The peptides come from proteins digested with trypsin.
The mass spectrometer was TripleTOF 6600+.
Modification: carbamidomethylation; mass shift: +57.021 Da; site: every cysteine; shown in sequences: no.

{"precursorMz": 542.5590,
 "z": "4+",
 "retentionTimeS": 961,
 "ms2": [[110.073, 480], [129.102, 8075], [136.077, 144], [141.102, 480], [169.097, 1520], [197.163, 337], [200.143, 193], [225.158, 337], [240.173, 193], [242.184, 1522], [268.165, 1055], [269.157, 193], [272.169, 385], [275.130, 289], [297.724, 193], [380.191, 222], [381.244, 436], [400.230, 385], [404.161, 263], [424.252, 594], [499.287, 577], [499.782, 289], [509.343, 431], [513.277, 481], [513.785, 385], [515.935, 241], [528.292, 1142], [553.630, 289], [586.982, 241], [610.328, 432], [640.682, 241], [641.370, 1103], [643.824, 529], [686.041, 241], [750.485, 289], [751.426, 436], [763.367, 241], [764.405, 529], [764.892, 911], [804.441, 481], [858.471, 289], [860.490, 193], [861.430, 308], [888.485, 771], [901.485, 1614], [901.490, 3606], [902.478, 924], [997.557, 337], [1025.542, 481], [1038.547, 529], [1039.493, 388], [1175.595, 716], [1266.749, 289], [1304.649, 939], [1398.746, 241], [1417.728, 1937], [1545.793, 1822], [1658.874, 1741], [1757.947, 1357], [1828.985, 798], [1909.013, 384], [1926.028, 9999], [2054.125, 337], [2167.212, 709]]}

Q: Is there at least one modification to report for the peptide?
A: The answer is no.

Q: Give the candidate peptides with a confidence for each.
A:
  IKPAVLQIEHHPYLQQPR (0.99)

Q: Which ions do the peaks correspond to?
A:
  272.169 y(2)
  400.230 y(3)
  528.292 y(4)
  641.370 y(5)
  804.441 y(6)
  901.490 y(7)
  1038.547 y(8)
  1175.595 y(9)
  1304.649 y(10)
  1417.728 y(11)
  1545.793 y(12)
  515.935 y(12) 3+
  1658.874 y(13)
  553.630 y(13) 3+
  1757.947 y(14)
  1828.985 y(15)
  610.328 y(15) 3+
  1926.028 y(16)
  2054.125 y(17)
  242.184 b(2)
  509.343 b(5)
  750.485 b(7)
  1266.749 b(11)
  643.824 y(10)-H2O 2+
  764.405 y(12)-H2O 2+
  764.892 y(12)-NH3 2+
  1909.013 y(16)-NH3
  225.158 b(2)-NH3
  2167.212 precursor
  141.102 internal-PA-CO
  169.097 internal-PA
  268.165 internal-PAV
  380.191 internal-IEH
  110.073 H immonium
  136.077 Y immonium

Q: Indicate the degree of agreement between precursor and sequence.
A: The m/z calculates to 542.5588, so the error is +0.3 ppm.